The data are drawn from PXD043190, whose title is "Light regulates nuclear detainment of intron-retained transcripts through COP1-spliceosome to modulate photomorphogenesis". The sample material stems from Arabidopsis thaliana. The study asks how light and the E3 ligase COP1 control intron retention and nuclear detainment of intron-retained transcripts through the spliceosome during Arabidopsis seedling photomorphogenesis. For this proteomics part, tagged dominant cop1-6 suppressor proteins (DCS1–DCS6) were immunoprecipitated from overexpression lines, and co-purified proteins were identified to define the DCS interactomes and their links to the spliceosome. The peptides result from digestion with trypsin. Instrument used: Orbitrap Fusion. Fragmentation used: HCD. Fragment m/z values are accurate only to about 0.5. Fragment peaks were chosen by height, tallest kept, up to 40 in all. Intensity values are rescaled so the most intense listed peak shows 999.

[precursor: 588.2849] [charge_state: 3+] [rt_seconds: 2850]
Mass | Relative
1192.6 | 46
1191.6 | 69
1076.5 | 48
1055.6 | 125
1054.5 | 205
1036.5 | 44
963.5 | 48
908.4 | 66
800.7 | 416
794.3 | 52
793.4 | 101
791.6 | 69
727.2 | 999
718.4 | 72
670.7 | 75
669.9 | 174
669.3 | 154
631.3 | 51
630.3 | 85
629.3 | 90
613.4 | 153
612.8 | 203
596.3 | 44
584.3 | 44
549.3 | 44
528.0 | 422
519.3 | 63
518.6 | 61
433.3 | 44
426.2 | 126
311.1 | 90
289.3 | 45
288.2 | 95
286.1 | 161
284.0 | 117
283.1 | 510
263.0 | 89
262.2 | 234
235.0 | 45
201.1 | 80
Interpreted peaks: 262.2 is y2 +DK | 549.3 is y5 +ATD | 1054.5 is y9 | 528.0 is y9^2+ | 584.3 is y10^2+ +L | 612.8 is y11^2+ +G | 669.3 is y12^2+ +L | 727.2 is y13^2+ +D | 800.7 is y14^2+ +F | 311.1 is b2 +YF | 426.2 is b3 +D | 596.3 is b5 +LG | 1036.5 is y9-18 | 518.6 is y9-18^2+ | 791.6 is y14-18^2+ | 283.1 is a2 | 1055.6 is y9 isotope
Putative peptide: YFDLGLPHRDATDDK (near certain)
Mass error: +0.4 ppm
Bond coverage: 8 of 14
Taxon: Arabidopsis thaliana
Measured neutral mass: 1761.833 Da
Order taken from the database: P7-D10, A11-D13, D14-K15